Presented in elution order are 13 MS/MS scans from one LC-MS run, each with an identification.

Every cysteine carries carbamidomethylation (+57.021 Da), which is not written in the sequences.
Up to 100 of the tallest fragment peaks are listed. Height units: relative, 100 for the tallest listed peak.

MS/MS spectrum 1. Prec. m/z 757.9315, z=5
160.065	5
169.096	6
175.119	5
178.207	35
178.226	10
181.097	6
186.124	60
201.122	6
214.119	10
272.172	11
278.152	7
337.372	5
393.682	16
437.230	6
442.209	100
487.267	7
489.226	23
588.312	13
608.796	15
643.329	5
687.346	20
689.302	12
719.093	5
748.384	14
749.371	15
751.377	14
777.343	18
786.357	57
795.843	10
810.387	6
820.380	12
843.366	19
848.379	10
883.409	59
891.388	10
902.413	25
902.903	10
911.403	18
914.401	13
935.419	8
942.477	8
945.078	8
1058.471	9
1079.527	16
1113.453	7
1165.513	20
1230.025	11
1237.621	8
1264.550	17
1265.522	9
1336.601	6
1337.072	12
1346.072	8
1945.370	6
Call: NVPNCGRGYHLNEEGTRCVDVDECAPPAEPCGR (prob. 90%)
Calculated monoisotopic mass: 3784.6199 Da; Taxon: Macaca mulatta
Ion assignments:
y1: 175.12
y4: 489.23
y6: 689.30
y7: 786.36
y7²⁺: 393.68
y8: 883.41
y8²⁺: 442.21
b2: 214.12
b22³⁺: 848.38
b23³⁺: 891.39
a2: 186.12
internal AP: 169.10

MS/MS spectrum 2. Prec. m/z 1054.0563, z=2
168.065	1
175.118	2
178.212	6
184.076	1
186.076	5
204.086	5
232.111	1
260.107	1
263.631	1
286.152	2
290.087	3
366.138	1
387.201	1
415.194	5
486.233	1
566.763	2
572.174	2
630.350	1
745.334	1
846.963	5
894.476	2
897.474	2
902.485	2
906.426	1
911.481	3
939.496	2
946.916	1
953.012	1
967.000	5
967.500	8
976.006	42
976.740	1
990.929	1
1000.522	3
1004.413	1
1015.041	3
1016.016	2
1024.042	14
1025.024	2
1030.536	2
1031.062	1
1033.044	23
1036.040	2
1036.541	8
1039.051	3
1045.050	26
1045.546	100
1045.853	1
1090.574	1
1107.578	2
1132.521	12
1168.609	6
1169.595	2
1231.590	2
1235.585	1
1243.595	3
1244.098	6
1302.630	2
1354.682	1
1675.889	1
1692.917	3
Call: REEAPSLRPAPPPISGGGYR (prob. 90%)
Calculated monoisotopic mass: 2106.0970 Da
Ion assignments:
y1: 175.12
y10: 1000.52
y12: 1168.61
y17: 1692.92
y17²⁺: 846.96
y18²⁺: 911.48
y19²⁺: 976.01
b2: 286.15
b3: 415.19
b4: 486.23
b8: 939.50
b9: 1036.54
b10: 1107.58
b19²⁺: 967.00
y17-NH3: 1675.89
y18-H2O²⁺: 902.49
y19-NH3²⁺: 967.50
b10-NH3: 1090.57
a3: 387.20
p-H2O²⁺: 1045.05
p-NH3²⁺: 1045.55

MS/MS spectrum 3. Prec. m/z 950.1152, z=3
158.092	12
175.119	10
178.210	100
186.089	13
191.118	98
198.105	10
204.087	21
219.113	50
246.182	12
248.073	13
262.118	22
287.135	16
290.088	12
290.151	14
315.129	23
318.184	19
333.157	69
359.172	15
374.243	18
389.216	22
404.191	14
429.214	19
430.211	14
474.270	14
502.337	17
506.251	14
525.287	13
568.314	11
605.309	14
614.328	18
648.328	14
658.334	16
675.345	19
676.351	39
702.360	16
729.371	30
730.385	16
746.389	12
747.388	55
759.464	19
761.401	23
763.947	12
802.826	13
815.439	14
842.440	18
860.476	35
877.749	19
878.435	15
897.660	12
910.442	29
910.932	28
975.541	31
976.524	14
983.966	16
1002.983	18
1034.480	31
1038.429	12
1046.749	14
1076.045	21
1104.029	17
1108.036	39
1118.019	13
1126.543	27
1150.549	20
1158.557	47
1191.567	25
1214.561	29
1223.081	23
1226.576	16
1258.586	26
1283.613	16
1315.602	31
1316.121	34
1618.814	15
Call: AFNAETFTFHADM(+15.99)CTLSEKEKQVK (prob. 99%)
Calculated monoisotopic mass: 2847.3208 Da
Ion assignments:
y2: 246.18
y3: 374.24
y4: 502.34
y6: 759.46
y8: 975.54
y15²⁺: 910.44
y16²⁺: 983.97
y17²⁺: 1034.48
y18²⁺: 1108.04
y19²⁺: 1158.56
y20²⁺: 1223.08
y21²⁺: 1258.59
y22²⁺: 1315.60
b2: 219.11
b3: 333.16
b4: 404.19
y14-CH4SO: 1618.81
y15-CH4SO²⁺: 878.44
y20-NH3²⁺: 1214.56
y22-CH4SO²⁺: 1283.61
a2: 191.12
internal NAE: 315.13

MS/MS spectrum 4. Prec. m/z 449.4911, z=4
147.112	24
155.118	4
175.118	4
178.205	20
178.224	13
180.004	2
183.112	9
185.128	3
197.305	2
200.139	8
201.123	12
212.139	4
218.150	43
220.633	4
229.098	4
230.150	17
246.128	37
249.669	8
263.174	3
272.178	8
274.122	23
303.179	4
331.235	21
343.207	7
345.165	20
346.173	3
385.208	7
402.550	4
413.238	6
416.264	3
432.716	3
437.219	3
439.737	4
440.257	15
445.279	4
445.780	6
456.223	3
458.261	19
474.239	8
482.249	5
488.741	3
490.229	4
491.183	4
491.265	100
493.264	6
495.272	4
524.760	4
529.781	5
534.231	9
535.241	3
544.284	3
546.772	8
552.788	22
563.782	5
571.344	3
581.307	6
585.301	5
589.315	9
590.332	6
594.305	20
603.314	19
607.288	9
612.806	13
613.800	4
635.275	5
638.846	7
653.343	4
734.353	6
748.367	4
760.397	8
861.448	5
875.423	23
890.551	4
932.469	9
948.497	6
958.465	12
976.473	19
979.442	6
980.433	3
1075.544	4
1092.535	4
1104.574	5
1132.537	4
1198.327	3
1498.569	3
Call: TKDLLFRDDTVCLAK (prob. 99%)
Calculated monoisotopic mass: 1793.9346 Da
Ion assignments:
y1: 147.11
y2: 218.15
y3: 331.24
y4: 491.27
y5: 590.33
y10²⁺: 612.81
b2: 230.15
b4: 458.26
b5: 571.34
b8²⁺: 495.27
b9: 1104.57
b9²⁺: 552.79
b10²⁺: 603.31
b10³⁺: 402.55
y2-H2O: 200.14
y2-NH3: 201.12
y4-NH3: 474.24
b2-H2O: 212.14
b4-H2O: 440.26
b9-NH3²⁺: 544.28
b10-H2O²⁺: 594.31
internal LA: 185.13
internal CL-CO: 246.13
internal CL: 274.12
internal FRDD: 534.23

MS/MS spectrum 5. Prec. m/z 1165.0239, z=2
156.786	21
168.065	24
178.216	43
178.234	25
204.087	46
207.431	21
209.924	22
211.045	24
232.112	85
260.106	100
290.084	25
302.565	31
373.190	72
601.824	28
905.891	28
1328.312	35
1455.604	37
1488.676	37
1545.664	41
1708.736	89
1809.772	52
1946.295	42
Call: CVLFTYGGCQGNGNKFYSEK (prob. 90%)
Calculated monoisotopic mass: 2328.0303 Da
Ion assignments:
y13: 1488.68
y14: 1545.66
y15: 1708.74
y16: 1809.77
b2: 260.11
b3: 373.19
a2: 232.11

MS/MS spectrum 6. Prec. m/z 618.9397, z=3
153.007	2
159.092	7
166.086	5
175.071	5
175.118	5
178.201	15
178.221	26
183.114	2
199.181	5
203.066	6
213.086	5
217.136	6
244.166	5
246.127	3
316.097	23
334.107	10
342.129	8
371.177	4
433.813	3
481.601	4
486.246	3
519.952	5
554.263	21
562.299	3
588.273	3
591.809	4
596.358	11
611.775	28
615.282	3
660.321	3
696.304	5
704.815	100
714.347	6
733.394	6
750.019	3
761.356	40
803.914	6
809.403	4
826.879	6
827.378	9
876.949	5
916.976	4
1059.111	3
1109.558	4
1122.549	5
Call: DSMIWDCTCIGAGRGR (prob. 90%)
Calculated monoisotopic mass: 1853.7971 Da; Taxon: Macaca mulatta
Ion assignments:
y1: 175.12
y10²⁺: 554.26
y11²⁺: 611.78
y12²⁺: 704.82
y13²⁺: 761.36
y14²⁺: 826.88
b2: 203.07
b3: 334.11
y12-NH3²⁺: 696.30
b3-H2O: 316.10
a2: 175.07
immonium W: 159.09
y14²⁺ M+1: 827.38

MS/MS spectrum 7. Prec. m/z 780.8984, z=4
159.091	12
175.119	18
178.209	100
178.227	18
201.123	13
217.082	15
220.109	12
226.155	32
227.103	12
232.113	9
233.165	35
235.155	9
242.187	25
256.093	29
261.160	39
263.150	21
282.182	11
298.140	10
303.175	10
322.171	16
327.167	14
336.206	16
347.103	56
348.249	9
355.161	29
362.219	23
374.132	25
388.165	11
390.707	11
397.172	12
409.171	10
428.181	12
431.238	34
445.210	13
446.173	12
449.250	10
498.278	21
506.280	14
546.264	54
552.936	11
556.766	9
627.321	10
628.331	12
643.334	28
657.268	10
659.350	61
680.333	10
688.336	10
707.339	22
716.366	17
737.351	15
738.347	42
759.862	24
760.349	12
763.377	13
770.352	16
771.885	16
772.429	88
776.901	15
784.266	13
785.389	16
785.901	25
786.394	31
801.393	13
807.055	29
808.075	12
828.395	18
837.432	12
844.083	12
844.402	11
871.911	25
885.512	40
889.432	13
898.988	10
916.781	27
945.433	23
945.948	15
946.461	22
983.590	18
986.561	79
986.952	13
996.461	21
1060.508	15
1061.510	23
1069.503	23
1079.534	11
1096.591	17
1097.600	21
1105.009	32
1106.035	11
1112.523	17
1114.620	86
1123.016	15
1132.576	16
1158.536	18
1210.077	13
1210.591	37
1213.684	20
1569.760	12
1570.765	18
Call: FLLKAEPLAFTFSHDYKGSTSHHLMSR (prob. 99%)
Calculated monoisotopic mass: 3119.5651 Da
Ion assignments:
y1: 175.12
y4: 506.28
y5: 643.33
y5²⁺: 322.17
y6²⁺: 390.71
y10: 1112.52
y10²⁺: 556.77
y13²⁺: 759.86
y14²⁺: 828.40
y15²⁺: 871.91
y16²⁺: 945.43
y18²⁺: 1069.50
y19²⁺: 1105.01
y21²⁺: 1210.08
y21³⁺: 807.06
b2: 261.16
b9: 983.59
y6-NH3: 763.38
y17-H2O²⁺: 986.95
y18-H2O²⁺: 1060.51
b11-H2O: 1213.68
a2: 233.17
internal PLA: 282.18
internal AEP: 298.14

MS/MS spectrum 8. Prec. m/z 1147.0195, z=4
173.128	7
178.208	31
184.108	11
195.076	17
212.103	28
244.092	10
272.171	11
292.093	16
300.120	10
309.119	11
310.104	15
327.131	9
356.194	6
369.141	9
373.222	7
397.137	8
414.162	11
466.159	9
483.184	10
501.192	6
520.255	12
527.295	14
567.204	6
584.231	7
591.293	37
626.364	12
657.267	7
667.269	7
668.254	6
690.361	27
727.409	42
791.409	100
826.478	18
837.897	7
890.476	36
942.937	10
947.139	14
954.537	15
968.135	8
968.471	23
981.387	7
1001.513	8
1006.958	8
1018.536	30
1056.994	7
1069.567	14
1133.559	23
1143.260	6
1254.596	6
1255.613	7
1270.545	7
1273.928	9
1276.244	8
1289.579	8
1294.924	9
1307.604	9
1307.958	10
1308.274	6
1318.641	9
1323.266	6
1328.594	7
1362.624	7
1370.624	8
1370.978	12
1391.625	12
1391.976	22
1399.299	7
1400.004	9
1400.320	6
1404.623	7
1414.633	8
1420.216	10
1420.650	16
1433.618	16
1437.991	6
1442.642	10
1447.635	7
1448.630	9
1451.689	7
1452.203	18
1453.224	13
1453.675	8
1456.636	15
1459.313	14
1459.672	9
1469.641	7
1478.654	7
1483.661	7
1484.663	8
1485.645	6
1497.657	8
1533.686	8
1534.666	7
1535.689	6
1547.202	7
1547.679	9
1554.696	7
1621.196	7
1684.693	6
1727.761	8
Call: NPDSSTTGPWCYTTDPTVRREECSIPVCGQDQVTVAM(+15.99)TPR (prob. 90%)
Calculated monoisotopic mass: 4584.0414 Da
Ion assignments:
y2: 272.17
y3: 373.22
y4: 520.26
y5: 591.29
y6: 690.36
y7: 791.41
y8: 890.48
y9: 1018.54
y10: 1133.56
y12: 1318.64
y13: 1478.65
y15²⁺: 837.90
y25²⁺: 1451.69
y25³⁺: 968.14
y33³⁺: 1294.92
y34³⁺: 1328.59
b2: 212.10
b3: 327.13
b4: 414.16
b5: 501.19
y3-NH3: 356.19
y5-CH4SO: 527.30
y6-CH4SO: 626.36
y7-CH4SO: 727.41
y8-CH4SO: 826.48
y9-CH4SO: 954.54
y9-NH3: 1001.51
y10-CH4SO: 1069.57
b2-NH3: 195.08
b3-H2O: 309.12
b3-NH3: 310.10
b4-NH3: 397.14
b5-H2O: 483.18
b6-H2O: 584.23
b25-NH3²⁺: 1447.64
a2: 184.11
internal QD: 244.09
internal PDS: 300.12
internal PVCGQD: 657.27
y25³⁺ M+1: 968.47
y25²⁺ M+1: 1452.20

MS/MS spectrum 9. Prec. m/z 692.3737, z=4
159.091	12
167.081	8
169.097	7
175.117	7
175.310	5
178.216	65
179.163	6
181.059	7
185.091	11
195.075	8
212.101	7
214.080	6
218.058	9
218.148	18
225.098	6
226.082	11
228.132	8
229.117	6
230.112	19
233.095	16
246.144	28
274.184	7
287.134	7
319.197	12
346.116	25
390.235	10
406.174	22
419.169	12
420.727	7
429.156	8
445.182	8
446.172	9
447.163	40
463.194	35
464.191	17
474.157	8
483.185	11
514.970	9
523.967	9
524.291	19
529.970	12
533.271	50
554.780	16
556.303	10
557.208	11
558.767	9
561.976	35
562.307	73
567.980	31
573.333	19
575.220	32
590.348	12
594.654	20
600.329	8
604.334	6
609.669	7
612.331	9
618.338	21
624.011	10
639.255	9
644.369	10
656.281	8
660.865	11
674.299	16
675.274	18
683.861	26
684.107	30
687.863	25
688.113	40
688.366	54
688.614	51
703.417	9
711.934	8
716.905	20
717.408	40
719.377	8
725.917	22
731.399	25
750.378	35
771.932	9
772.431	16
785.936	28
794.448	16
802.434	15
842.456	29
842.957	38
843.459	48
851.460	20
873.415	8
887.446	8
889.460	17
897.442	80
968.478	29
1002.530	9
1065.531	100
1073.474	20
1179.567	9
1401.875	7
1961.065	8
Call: QNQELKVRVELLHNPAFCSLATAK (prob. 90%)
Calculated monoisotopic mass: 2765.4647 Da
Ion assignments:
y2: 218.15
y3: 319.20
y4: 390.24
y6: 590.35
y7: 750.38
y8: 897.44
y9: 968.48
y10: 1065.53
y10²⁺: 533.27
y11: 1179.57
b7²⁺: 420.73
b12²⁺: 725.92
b13²⁺: 794.45
b13³⁺: 529.97
b14²⁺: 851.46
b14³⁺: 567.98
b15³⁺: 600.33
b16³⁺: 624.01
b2-H2O: 225.10
b2-NH3: 226.08
b4-NH3: 483.19
b11-NH3²⁺: 660.87
b12-H2O²⁺: 716.91
b12-NH3²⁺: 717.41
b13-NH3²⁺: 785.94
b14-H2O²⁺: 842.46
b14-NH3²⁺: 842.96
p-H2O⁴⁺: 687.86
p-NH3⁴⁺: 688.11
p-NH3⁴⁺ M+1: 688.37
p-NH3⁴⁺ M+2: 688.61
b14-NH3²⁺ M+1: 843.46
Looks chimeric with: DSWLDKQAEISASAPTSLR [z=3] - y1 175.12, y5 573.33, y6 644.37, y7 731.40, y8 802.43

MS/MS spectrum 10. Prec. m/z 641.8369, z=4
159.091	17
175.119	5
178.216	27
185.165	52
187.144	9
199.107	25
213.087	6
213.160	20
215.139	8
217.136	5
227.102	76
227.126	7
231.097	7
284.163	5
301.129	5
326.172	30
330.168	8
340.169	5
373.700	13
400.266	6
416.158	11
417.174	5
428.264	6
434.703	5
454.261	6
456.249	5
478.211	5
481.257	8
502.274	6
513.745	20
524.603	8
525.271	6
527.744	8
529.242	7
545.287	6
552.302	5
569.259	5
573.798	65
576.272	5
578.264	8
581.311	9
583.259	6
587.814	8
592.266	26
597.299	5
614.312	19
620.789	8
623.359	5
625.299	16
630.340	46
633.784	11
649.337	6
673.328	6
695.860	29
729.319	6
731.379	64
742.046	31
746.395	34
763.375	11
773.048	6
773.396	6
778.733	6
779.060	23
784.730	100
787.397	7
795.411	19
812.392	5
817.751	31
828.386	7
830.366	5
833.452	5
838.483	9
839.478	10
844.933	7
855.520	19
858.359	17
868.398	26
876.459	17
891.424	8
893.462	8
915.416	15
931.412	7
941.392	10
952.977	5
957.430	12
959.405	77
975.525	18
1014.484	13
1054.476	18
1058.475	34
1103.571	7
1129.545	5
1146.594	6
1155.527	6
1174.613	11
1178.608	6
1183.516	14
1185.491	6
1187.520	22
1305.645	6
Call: LVQYRSEVQAMLGQSTEELRAR (prob. 99%)
Calculated monoisotopic mass: 2563.3177 Da; Taxon: Macaca mulatta
Ion assignments:
y1: 175.12
y8²⁺: 481.26
y9²⁺: 545.29
y10: 1146.59
y10²⁺: 573.80
y11²⁺: 630.34
y12²⁺: 695.86
y13²⁺: 731.38
y14²⁺: 795.41
y15²⁺: 844.93
y17²⁺: 952.98
y19³⁺: 742.05
y20³⁺: 784.73
y21³⁺: 817.75
b2: 213.16
b7: 876.46
b8: 975.53
b9: 1103.57
b9²⁺: 552.30
b10: 1174.61
b10²⁺: 587.81
b11: 1305.65
y10-NH3: 1129.55
a2: 185.17

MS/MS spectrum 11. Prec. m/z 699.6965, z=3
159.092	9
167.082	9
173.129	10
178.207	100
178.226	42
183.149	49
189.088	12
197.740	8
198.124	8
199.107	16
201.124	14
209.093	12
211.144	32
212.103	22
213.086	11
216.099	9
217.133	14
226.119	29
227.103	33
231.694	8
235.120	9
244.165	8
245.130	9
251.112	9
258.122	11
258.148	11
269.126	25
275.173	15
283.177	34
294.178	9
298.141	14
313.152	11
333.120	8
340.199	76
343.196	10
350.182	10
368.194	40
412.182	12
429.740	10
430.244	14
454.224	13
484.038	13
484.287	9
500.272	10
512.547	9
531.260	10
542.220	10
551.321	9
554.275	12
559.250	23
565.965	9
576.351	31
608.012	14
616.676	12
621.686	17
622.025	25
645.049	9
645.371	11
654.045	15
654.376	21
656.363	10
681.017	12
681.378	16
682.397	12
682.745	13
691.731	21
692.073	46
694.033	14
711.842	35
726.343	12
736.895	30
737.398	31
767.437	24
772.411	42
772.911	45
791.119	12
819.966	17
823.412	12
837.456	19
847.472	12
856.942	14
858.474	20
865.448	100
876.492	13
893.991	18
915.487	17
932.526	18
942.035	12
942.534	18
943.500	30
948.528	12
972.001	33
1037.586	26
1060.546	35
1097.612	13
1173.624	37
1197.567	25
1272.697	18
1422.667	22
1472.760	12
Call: GPGGVWAAEVISDARENIQK (prob. 99%)
Calculated monoisotopic mass: 2096.0651 Da
Ion assignments:
y2: 275.17
y7: 858.47
y7²⁺: 429.74
y9: 1060.55
y10: 1173.62
y11: 1272.70
y13: 1472.76
y13²⁺: 736.90
y14²⁺: 772.41
y15²⁺: 865.45
y17²⁺: 943.50
y18²⁺: 972.00
b3: 212.10
b4: 269.13
b5: 368.19
b6: 554.28
y2-NH3: 258.15
y4-H2O: 484.29
y15-NH3²⁺: 856.94
b4-H2O: 251.11
b5-H2O: 350.18
a5: 340.20
p-NH3³⁺: 694.03
immonium W: 159.09
y13²⁺ M+1: 737.40
y14²⁺ M+1: 772.91

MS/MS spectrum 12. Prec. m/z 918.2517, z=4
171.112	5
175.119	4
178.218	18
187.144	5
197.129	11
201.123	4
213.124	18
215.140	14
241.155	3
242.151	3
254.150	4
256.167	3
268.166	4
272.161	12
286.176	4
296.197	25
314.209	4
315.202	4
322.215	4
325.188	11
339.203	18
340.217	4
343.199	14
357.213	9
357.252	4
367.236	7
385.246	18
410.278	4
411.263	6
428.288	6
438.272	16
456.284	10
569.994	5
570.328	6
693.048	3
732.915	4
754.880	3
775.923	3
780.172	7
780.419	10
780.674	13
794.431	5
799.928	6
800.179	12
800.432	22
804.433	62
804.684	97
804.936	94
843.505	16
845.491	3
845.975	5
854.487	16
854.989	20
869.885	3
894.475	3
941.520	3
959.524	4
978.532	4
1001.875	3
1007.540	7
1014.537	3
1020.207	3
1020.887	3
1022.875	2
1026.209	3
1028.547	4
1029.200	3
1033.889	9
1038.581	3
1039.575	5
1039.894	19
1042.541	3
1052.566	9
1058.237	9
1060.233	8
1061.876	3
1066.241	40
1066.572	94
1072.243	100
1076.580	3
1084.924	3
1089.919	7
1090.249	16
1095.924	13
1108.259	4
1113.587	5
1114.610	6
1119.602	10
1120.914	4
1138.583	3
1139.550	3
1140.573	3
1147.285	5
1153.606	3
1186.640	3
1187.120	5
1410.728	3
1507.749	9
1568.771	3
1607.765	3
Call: LTVAAPPSGGPGFLSIERPDSRPPRVGDTLNLNLR (prob. 99%)
Calculated monoisotopic mass: 3668.9751 Da
Ion assignments:
y1: 175.12
y7: 843.51
y13²⁺: 732.92
y15²⁺: 854.49
y15³⁺: 569.99
y18²⁺: 1038.58
y26³⁺: 959.52
y27³⁺: 978.53
y28³⁺: 1007.54
y29³⁺: 1039.89
y30³⁺: 1072.24
y31³⁺: 1095.92
y32³⁺: 1119.60
b2: 215.14
b3: 314.21
b4: 385.25
b5: 456.28
b30³⁺: 1014.54
b31³⁺: 1052.57
b32³⁺: 1090.25
y15-NH3²⁺: 845.98
b2-H2O: 197.13
b3-H2O: 296.20
b4-H2O: 367.24
b5-H2O: 438.27
a2: 187.14
a4: 357.25
a5: 428.29
internal VAA: 242.15
internal TVA-H2O: 254.15
internal TVA: 272.16
internal VAAP: 339.20
internal TVAA: 343.20
y15³⁺ M+1: 570.33
y15²⁺ M+1: 854.99

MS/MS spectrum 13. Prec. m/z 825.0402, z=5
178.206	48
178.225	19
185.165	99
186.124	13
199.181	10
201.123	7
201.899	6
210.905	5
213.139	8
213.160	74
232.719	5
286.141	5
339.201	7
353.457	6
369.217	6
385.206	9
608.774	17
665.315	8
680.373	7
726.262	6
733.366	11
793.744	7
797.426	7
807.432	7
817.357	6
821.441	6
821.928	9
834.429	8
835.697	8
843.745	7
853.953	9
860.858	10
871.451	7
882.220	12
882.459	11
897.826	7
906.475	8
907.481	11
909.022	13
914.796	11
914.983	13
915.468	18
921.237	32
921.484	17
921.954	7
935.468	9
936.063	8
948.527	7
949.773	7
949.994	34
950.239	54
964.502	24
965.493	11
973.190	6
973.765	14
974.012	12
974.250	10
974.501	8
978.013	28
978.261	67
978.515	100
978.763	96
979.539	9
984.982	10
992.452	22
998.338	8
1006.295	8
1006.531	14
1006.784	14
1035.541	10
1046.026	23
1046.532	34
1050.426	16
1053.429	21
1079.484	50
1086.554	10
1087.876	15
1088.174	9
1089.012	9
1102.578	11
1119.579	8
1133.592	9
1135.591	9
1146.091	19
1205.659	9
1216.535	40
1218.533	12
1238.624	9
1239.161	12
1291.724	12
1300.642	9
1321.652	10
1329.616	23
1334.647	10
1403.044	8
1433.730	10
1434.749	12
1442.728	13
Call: VLLDGVQNPRPEDLVGKSLYVSVTVILHSGSDMVQAER (prob. 90%)
Calculated monoisotopic mass: 4120.1627 Da
Ion assignments:
y6: 733.37
y9: 992.45
y10: 1079.48
y11: 1216.54
y11²⁺: 608.77
y12: 1329.62
y12²⁺: 665.32
y13: 1442.73
y15²⁺: 821.93
y16²⁺: 871.45
y17²⁺: 914.98
y18²⁺: 964.50
y19²⁺: 1046.03
y20²⁺: 1102.58
y21²⁺: 1146.09
b2: 213.16
b13: 1433.73
b17-NH3²⁺: 907.48
a2: 185.17
p-H2O⁵⁺: 821.44
internal LDG: 286.14
internal LDGV: 385.21
y19²⁺ M+1: 1046.53

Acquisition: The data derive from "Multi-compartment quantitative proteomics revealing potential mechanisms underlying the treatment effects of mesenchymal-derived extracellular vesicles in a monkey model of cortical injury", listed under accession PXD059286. The sample originates from Macaca mulatta. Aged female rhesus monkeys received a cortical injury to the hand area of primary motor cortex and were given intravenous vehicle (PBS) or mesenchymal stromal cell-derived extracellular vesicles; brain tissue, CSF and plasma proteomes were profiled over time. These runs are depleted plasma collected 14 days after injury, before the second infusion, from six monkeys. The sample: material: depleted plasma; health: cortical injury of primary motor cortex; time: 14 days after injury (before second infusion). The peptides come from proteins digested with trypsin. Fragmentation by HCD; spectra measured on Orbitrap Fusion Lumos.